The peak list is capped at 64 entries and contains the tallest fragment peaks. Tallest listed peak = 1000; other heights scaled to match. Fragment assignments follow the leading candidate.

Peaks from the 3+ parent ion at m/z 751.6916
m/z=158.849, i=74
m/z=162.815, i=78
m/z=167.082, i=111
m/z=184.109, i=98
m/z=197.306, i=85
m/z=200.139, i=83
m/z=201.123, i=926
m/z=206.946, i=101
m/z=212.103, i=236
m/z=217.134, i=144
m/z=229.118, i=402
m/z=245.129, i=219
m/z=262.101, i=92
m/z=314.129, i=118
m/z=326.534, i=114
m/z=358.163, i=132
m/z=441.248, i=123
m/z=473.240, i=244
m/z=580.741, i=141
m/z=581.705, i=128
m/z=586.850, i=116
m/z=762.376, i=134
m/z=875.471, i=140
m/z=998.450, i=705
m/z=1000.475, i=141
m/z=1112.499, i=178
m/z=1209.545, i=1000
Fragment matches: 998.450 -> y(8), 1112.499 -> y(9), 1209.545 -> y(10), 229.118 -> b(2), 358.163 -> b(3), 201.123 -> a(2), 184.109 -> internal PN-CO, 212.103 -> internal PN, 217.134 -> internal PF-CO, 245.129 -> internal PF, 473.240 -> internal PFLD
Hits: {"DIEPFLDTIPNPFDEDFTK": 0.90}
Modifications: none
Formula: C104H149N21O35
Calculated monoisotopic mass: 2252.0525 Da
Precursor mass error: +0.2 ppm
Explained intensity: 71%
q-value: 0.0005
Neutral mass: 2252.053 Da

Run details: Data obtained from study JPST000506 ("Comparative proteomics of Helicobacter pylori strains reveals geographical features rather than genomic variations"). The sample: organism: Helicobacter pylori. enzyme=trypsin.